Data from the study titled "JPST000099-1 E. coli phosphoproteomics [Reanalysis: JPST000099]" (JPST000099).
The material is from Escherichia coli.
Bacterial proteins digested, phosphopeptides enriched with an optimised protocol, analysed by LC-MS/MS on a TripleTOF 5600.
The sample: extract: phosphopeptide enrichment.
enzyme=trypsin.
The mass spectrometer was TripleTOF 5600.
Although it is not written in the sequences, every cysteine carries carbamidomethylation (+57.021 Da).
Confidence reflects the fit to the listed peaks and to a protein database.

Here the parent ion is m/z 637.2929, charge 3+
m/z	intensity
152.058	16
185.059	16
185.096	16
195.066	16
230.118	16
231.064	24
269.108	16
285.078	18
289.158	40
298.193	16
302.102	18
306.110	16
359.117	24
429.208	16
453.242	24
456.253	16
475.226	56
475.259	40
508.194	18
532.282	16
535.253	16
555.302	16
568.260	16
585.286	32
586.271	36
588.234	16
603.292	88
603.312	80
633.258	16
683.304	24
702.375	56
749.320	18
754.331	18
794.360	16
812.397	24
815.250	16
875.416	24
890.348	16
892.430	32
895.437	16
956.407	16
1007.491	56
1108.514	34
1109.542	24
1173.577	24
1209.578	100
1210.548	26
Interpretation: DDAGQTLTTDW[Trp->Kynurenin]VQWNR - 0.90
PTMs: oxidation to kynurenine on W11 | Formula: C81H120N24O30 | Share of listed intensity explained: 40% | Bond coverage: 10 of 15 | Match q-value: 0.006 | Protein match: Outer membrane protein assembly factor BamC (bamC, P0A903) | Location: 135-150 | Taxon: Escherichia coli | Neutral mass: 1908.857 Da
Peak assignments:
152.058	16	none
185.059	16	none
185.096	16	none
195.066	16	none
230.118	16	none
231.064	24	b2
269.108	16	none
285.078	18	none
289.158	40	y2
298.193	16	none
302.102	18	b3
306.110	16	none
359.117	24	b4
429.208	16	none
453.242	24	none
456.253	16	none
475.226	56	none
475.259	40	none
508.194	18	none
532.282	16	none
535.253	16	none
555.302	16	none
568.260	16	none
585.286	32	none
586.271	36	y4-NH3
588.234	16	b6
603.292	88	y4
603.312	80	none
633.258	16	none
683.304	24	b7-H2O
702.375	56	y5
749.320	18	none
754.331	18	none
794.360	16	none
812.397	24	none
815.250	16	none
875.416	24	y6-NH3
890.348	16	none
892.430	32	y6
895.437	16	none
956.407	16	none
1007.491	56	none
1108.514	34	y8
1109.542	24	none
1173.577	24	none
1209.578	100	y9
1210.548	26	none